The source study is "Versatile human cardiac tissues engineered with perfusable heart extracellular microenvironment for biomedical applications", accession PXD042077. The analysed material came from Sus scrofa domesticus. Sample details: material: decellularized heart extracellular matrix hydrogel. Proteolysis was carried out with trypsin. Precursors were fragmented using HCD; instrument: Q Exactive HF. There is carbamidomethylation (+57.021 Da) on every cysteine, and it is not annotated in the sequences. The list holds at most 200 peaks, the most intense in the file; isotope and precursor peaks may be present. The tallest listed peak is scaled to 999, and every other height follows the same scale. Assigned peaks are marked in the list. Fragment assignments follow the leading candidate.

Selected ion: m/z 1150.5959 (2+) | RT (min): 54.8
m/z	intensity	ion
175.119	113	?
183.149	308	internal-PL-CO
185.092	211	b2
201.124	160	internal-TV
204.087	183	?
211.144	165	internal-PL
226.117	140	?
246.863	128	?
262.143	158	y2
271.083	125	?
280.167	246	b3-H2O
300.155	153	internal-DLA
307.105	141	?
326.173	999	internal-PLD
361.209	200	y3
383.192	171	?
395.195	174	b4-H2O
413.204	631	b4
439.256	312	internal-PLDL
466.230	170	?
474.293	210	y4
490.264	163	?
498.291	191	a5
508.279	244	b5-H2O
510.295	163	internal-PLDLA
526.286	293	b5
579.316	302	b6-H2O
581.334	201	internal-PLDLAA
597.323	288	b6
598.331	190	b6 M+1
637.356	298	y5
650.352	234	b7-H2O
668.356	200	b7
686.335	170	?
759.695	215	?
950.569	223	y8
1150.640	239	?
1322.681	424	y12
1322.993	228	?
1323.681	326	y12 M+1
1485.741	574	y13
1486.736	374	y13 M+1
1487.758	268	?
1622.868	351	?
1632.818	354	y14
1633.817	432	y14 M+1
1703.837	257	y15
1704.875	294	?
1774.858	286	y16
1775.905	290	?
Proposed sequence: SPLDLAAFYGDAETVLYLVDK
Confidence: high
Chemical formula: C107H162N22O34; Precursor mass error: +6.5 ppm; Intensity explained: 74%; Bond coverage: 12 of 20; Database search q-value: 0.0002; Residues whose order the peaks leave open: S1-P2, L3-D4, G10-E13, T14-L16, D20-K21